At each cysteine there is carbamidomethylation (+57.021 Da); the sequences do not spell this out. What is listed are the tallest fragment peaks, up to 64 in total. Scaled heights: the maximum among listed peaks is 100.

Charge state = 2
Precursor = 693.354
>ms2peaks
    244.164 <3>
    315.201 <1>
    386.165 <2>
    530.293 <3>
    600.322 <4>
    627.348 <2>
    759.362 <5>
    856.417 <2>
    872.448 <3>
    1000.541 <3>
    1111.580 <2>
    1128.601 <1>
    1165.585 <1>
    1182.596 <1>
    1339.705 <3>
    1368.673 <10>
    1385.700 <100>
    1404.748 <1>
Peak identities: 244.164 (y2) | 315.201 (y3) | 530.293 (y5) | 759.362 (y7) | 872.448 (y8) | 1000.541 (y9) | 1128.601 (y10) | 600.322 (y11^2) | 386.165 (b4) | 627.348 (b6) | 856.417 (b8) | 1111.580 (y10-NH3) | 1182.596 (y11-NH3) | 1385.700 (precursor)
Candidates:
1) GEAQKLNDSQAPK [near certain]
Molecular formula: C57H96N18O22
Bonds covered: 8 of 12
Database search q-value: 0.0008
Species: Staphylococcus aureus
Peptide ends: one end was not made by the enzyme
Order not shown by the fragments: G1-E2, N7-D8, S9-Q10, P12-K13

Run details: Taxon: Homo sapiens. The sample: strain: Caco-2; material: cells. Digested with trypsin. Note that the instrument was Q Exactive. Where isotope peaks gave a fragment's charge, it was converted to its singly charged m/z.